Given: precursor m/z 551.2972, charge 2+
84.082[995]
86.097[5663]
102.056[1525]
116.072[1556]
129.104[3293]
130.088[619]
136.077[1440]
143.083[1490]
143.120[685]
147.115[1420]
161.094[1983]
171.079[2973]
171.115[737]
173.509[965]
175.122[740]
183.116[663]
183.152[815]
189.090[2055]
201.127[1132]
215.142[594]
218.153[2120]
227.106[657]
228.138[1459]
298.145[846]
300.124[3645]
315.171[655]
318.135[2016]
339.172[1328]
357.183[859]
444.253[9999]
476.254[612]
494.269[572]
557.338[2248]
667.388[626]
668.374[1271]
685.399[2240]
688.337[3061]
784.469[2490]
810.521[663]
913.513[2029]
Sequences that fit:
- STEVQIPEAK - 99%
PTMs: none
Matched intensity: 78%
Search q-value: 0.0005
Source protein: Ribonucleoside-diphosphate reductase small chain 1 (RNR2, P09938)
Position in protein: 157-166
Organism: Saccharomyces cerevisiae
Precursor neutral mass: 1100.580 Da
Termini: one end was not made by the enzyme
Order taken from the database: S1-T2, P7-E8
Fragment ions:
84.08	imm K-NH3
86.10	imm L/I
102.06	imm E
129.10	y1-H2O
130.09	y1-NH3
147.12	y1
161.09	a2
171.08	b2-H2O
189.09	b2
201.13	y2-NH3
218.15	y2
227.11	int(PE)
228.14	int(VQ)
298.15	int(PEA)
300.12	b3-H2O
318.14	b3
339.17	int(EVQ-H2O)
357.18	int(EVQ)
444.25	y4
557.34	y5
667.39	y6-H2O
668.37	y6-NH3
685.40	y6
784.47	y7
913.51	y8

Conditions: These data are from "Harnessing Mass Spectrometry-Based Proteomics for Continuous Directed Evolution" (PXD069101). Organism of origin: Saccharomyces cerevisiae. Protease: trypsin. Fragmentation mode: HCD.